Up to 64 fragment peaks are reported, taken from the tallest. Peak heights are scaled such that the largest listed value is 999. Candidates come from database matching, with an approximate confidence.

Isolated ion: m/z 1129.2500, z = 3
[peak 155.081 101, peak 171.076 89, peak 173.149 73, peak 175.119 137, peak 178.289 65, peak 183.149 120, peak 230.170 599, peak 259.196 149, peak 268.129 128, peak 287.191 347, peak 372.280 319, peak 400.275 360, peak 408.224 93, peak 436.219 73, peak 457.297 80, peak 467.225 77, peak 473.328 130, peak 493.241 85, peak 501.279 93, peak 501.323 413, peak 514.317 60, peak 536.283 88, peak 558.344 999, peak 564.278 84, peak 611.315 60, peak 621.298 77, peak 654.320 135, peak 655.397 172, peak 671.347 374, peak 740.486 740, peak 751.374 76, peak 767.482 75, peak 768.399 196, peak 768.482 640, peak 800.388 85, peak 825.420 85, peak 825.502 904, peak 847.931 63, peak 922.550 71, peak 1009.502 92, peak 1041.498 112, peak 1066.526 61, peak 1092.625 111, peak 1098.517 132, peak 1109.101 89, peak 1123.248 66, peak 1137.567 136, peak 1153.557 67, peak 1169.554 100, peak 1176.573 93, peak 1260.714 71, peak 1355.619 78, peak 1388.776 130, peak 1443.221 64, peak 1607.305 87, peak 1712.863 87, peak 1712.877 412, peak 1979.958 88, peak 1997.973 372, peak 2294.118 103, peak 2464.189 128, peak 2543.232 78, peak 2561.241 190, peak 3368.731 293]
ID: [TMT6plex]-GLTGPIGPP[Oxidation]GPAGAP[Oxidation]GDK[TMT6plex]GEAGP[Oxidation]SGP[Oxidation]P[Oxidation]GPTGAR [moderate]
Precursor neutral mass: 3384.728 Da
Peak identities: 175.119: y1, 501.279: y5, 671.347: y7, 1041.498: y11, 1098.517: y12, 1169.554: y13, 1355.619: y15, 1712.877: y16, 1997.973: y19, 2294.118: y23, 2464.189: y25, 2561.241: y26, 287.191: b1, 400.275: b2, 501.323: b3, 558.344: b4, 655.397: b5, 768.482: b6, 825.502: b7, 922.550: b8, 1092.625: b10, 1260.714: b12, 1388.776: b14, 1109.101: b20++, 654.320: y7-NH3, 847.931: y16-H2O++, 1979.958: y19-H2O, 2543.232: y26-H2O, 259.196: a1, 372.280: a2, 473.328: a3, 740.486: a6, 1123.248: prec-H2O+++, 155.081: int. GP, 171.076: int. P[Oxidation]G, 268.129: int. GPP[Oxidation], 436.219: int. PP[Oxidation]GPA, 467.225: int. P[Oxidation]GPAGA, 493.241: int. PP[Oxidation]GPAG, 230.170: intact tag

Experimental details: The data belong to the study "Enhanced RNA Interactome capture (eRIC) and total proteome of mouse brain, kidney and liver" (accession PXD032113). In terms of species, the sample is from Mus musculus. The sample: strain: C57BL/6J; genotype: wild type. The enzyme used for digestion was trypsin. Analysis was carried out on Orbitrap Fusion Lumos.